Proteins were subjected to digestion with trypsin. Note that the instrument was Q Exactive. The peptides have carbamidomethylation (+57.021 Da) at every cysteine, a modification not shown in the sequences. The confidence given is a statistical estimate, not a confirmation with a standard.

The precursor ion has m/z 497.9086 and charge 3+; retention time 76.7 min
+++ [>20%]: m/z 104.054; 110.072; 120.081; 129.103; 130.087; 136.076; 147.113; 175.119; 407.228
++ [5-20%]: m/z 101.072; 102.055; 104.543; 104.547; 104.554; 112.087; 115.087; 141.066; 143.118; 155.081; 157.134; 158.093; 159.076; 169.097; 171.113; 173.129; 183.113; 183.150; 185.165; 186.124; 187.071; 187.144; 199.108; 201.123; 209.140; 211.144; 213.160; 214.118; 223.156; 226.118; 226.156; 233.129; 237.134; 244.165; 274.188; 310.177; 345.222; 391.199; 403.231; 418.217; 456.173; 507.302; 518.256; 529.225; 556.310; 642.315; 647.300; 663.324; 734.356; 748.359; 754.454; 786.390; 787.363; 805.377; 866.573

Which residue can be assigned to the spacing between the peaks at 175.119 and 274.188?
Here the gap is 99.069, a match for valine (V) with its residue mass of 99.068.

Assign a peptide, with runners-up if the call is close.
  NVKDVMGTEDEVR	0.99

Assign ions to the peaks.
y1 = 175.119; immonium M = 104.054; y2 = 274.188; a2 = 186.124; y4 = 518.256; immonium E = 102.055; y5 = 647.300; y3 = 403.231; immonium R-NH3 = 112.087; y7 = 805.377; y7-H2O = 787.363; b5 = 556.310; y1-NH3 = 158.093; b2 = 214.118

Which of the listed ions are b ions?
b2 and b5.

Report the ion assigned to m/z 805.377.
The identity of the m/z 805.377 peak is y7: the last 7 residues (GTEDEVR), charge 1+.

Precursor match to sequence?
+0.3 ppm, based on a calculated m/z of 497.9084.